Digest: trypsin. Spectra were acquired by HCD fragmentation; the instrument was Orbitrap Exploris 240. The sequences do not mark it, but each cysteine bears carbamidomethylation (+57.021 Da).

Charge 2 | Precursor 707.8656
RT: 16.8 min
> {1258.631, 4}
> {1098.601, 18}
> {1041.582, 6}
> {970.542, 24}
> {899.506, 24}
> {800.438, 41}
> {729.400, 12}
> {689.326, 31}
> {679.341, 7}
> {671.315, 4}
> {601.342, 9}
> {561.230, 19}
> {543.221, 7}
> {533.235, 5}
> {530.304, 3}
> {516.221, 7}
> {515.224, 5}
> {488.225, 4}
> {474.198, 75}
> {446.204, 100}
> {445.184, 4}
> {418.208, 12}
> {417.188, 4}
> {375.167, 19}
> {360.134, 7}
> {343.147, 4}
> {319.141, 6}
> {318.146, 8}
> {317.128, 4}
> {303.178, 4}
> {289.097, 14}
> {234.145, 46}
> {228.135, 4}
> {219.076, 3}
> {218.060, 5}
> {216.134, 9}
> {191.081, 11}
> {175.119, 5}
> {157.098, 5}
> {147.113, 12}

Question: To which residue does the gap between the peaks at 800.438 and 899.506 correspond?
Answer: Measured gap 99.068 versus residue mass 99.068: a match to valine (V).

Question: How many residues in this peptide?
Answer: The peptide is 14 residues long.

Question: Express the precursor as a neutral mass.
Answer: Using (m/z − 1.00728) × 2, the mass is 1413.717 Da.

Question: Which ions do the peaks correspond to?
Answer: [(175.119, "y1 +R"), (303.178, "y2 +Q"), (530.304, "y4 +QV"), (601.342, "y5 +A"), (729.400, "y6 +Q"), (800.438, "y7 +A"), (899.506, "y8 +V"), (970.542, "y9 +A"), (1041.582, "y10 +A"), (1098.601, "y11 +G"), (1258.631, "y12 +C"), (157.098, "b2 +GV"), (317.128, "b3 +C"), (445.184, "b5 +GA"), (516.221, "b6 +A"), (289.097, "internal CGA"), (360.134, "internal CGAA")]

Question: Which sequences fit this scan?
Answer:
#1 GVCGAAVAQAQVQR (prob. 99%)

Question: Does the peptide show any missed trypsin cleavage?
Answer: It has none.

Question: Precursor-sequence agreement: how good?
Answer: m/z calculated: 707.8646. Resulting error: +1.4 ppm.

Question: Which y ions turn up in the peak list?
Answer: y1, y2, y4, y5, y6, y7, y8, y9, y10, y11 and y12.

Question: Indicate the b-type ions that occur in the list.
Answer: b2, b3, b5 and b6.